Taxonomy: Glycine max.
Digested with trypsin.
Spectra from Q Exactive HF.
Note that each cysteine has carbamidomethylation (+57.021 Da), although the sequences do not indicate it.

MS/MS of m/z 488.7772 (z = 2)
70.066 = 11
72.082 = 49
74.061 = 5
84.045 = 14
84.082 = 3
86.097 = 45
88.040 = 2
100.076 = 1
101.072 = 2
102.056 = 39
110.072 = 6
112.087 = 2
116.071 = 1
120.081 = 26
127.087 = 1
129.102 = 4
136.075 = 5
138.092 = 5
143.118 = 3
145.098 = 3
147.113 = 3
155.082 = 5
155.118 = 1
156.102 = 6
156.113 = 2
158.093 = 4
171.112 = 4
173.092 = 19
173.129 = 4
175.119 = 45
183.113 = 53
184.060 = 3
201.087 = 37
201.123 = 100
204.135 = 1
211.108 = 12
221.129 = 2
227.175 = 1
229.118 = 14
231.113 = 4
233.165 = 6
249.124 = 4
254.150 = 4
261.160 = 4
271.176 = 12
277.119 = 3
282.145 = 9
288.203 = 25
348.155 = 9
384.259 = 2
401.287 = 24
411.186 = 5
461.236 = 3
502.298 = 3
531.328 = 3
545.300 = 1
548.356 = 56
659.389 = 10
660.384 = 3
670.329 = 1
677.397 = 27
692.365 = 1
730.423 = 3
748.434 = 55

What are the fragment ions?
  72.08 Imm-V
  84.05 Imm-E-18
  86.10 Imm-L/I
  102.06 a1
  112.09 Imm-R-17
  120.08 Imm-F
  143.12 int(VA-28)
  158.09 y1-17
  171.11 int(VA)
  173.09 int(AE-28)
  175.12 y1
  201.09 int(AE)
  201.12 a2
  211.11 b2-18
  227.18 int(IL)
  229.12 b2
  233.17 int(FI-28)
  249.12 int(EF-28)
  261.16 int(FI)
  271.18 y2-17
  277.12 int(EF)
  282.15 b3-18
  288.20 y2
  348.16 int(AEF)
  384.26 y3-17
  401.29 y3
  411.19 b4-18
  461.24 int(AEFI)
  531.33 y4-17
  548.36 y4
  659.39 y5-18
  677.40 y5
  730.42 y6-18
  748.43 y6

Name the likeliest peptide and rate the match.
* EVAEFILR (very strong, 99%)

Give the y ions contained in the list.
y1, y2, y3, y4, y5 and y6.